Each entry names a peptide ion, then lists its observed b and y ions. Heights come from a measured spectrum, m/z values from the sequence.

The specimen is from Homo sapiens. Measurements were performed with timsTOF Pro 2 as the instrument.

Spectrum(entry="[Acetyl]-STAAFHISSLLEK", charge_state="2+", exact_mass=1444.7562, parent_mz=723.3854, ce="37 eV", x=np.array([276.155,302.135,373.172,389.239,502.324,520.240,589.356,657.299,676.388,770.383,789.472,857.415,926.531,944.447,1057.531,1073.599,1144.636,1170.615,1215.673,1299.658]), i=np.array([260,981,1000,372,521,423,930,507,768,307,642,409,391,307,144,293,372,688,209,312]), label=["y2","b3","b4","y3","y4","b5","y5","b6","y6","b7","y7","b8","y8","b9","b10","y9","y10","b11","y11","b12"])

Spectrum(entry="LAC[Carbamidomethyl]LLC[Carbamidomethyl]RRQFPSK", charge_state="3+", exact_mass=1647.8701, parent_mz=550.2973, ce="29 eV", x=np.array([234.145,345.159,458.243,478.266,586.313,596.324,606.325,652.866,659.847,708.374,732.882,751.890,768.400,887.459]), i=np.array([551,444,488,458,790,507,337,693,585,708,595,546,1000,644]), label=["y2","b3","b4","y4","b9 2+","y9 2+","y5","y10 2+","b10 2+","b11 2+","y11 2+","b12 2+","y12 2+","b7"])

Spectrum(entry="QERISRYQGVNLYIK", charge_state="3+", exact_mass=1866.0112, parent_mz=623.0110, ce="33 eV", x=np.array([260.197,414.210,527.294,531.278,536.344,559.789,609.323,627.354,650.387,666.344,722.886,727.412,749.456,804.418,806.477,860.960,869.984,934.536]), i=np.array([116,194,81,194,149,141,76,146,149,343,340,72,67,1000,92,489,122,31]), label=["y2","b3","b4","b8 2+","y4","b9 2+","b10 2+","y10 2+","y5","b11 2+","b12 2+","y12 2+","y6","b13 2+","y7","b14 2+","y14 2+","y8"])

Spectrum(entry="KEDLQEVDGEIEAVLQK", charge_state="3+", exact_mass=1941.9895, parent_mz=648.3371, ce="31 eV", x=np.array([275.171,388.255,400.747,486.256,558.361,572.262,614.314,687.404,743.357,800.488,834.920,842.425,843.433,898.949,929.530,957.452,986.552,1101.579,1143.516,1329.690]), i=np.array([109,436,708,332,772,604,401,1000,173,104,114,406,361,792,381,317,352,322,312,257]), label=["y2","y3","y7 2+","b4","y5","b10 2+","b5","y6","b6","y7","b15 2+","b7","y15 2+","b16 2+","y8","b8","y9","y10","b10","y12"])

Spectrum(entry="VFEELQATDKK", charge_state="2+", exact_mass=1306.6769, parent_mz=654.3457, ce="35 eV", x=np.array([275.208,376.187,491.282,505.229,562.320,618.313,690.378,746.372,803.462,932.505,1061.547,1208.616]), i=np.array([683,808,914,510,750,500,461,221,952,1000,961,577]), label=["y2","b3","y4","b4","y5","b5","y6","b6","y7","y8","y9","y10"])

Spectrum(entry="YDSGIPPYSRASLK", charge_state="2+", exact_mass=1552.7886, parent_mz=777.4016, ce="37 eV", x=np.array([279.098,366.130,423.151,536.235,633.288,661.399,824.462,921.515,980.436,1018.568,1131.652,1136.537,1188.674,1207.574,1407.690]), i=np.array([144,57,155,339,156,127,94,205,87,1000,103,120,94,66,111]), label=["b2","b3","b4","b5","b6","y6","y7","y8","b9","y9","y10","b10","y11","b11","b13"])

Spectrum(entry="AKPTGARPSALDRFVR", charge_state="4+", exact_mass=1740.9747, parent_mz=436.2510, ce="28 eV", x=np.array([274.187,289.182,421.256,482.272,530.799,577.357,583.320,608.849,644.368,672.878,682.399,692.384,723.402,734.905,1060.590]), i=np.array([536,495,413,602,1000,505,439,684,612,439,479,311,627,745,546]), label=["y2","y4 2+","y3","y8 2+","y9 2+","y4","b12 2+","y10 2+","y11 2+","y12 2+","b7","y5","y13 2+","b14 2+","y9"])

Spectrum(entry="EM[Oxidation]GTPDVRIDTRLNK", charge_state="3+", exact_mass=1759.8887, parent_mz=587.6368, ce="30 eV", x=np.array([277.085,557.838,615.352,631.389,647.234,663.878,742.913,746.416,859.500]), i=np.array([305,833,513,389,509,1000,313,164,244]), label=["b2","y9 2+","y10 2+","y5","b6","y11 2+","y13 2+","y6","y7"])

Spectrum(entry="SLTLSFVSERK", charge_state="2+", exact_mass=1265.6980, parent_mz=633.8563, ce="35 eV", x=np.array([302.171,303.214,502.287,519.289,618.357,649.356,748.424,765.425,835.456,852.457,965.541,1066.589,1120.600,1179.673]), i=np.array([317,454,398,522,1000,213,285,329,301,442,269,301,273,241]), label=["b3","y2","b5","y4","y5","b6","b7","y6","b8","y7","y8","y9","b10","y10"])